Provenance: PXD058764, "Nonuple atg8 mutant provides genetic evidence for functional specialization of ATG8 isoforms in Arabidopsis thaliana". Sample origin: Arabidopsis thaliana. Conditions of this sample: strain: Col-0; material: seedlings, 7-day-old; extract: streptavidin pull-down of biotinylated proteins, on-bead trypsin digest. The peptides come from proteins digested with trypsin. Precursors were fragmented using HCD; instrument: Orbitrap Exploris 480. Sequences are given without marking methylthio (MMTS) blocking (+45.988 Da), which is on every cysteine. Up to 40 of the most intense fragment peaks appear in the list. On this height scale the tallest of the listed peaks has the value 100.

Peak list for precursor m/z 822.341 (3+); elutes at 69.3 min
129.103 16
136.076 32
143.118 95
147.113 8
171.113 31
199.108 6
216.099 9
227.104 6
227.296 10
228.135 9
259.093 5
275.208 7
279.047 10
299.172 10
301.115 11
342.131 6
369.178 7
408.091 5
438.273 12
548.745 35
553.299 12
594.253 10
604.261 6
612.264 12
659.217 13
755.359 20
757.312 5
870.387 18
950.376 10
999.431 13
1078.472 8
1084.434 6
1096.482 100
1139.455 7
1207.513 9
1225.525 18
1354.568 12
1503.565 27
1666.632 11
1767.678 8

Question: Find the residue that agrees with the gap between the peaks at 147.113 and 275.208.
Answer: For a gap of 128.095, the match is lysine (K), with residue mass 128.095.

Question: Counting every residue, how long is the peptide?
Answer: 21 residues long.

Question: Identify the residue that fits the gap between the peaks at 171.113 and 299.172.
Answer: With a residue mass of 128.059, glutamine (Q) matches the gap of 128.059.

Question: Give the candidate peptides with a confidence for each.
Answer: AVQGDLNTYCEEPEDSDDYKK (confidence 0.99)

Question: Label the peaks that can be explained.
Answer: 129.103: y1-H2O, 136.076: imm(Y), 143.118: a2, 147.113: y1, 171.113: b2, 199.108: int. EP-CO, 216.099: int. NT, 227.104: int. EP, 228.135: int. VQ, 259.093: int. EE, 275.208: y2, 279.047: int. CE, 299.172: b3, 301.115: int. QGD, 342.131: int. PED, 369.178: y6-H2O²⁺, 408.091: int. CEE, 438.273: y3, 548.745: y9²⁺, 553.299: y4, 604.261: y10-H2O²⁺, 659.217: int. PEDSDD, 755.359: y6, 870.387: y7, 999.431: y8, 1078.472: y9-H2O, 1096.482: y9, 1139.455: y19-NH3²⁺, 1207.513: y10-H2O, 1225.525: y10, 1354.568: y11, 1503.565: y12, 1666.632: y13, 1767.678: y14

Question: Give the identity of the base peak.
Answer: Peak at m/z 1096.482, assigned y9: the last 9 residues (PEDSDDYKK), charge 1+.

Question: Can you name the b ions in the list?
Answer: b2 and b3.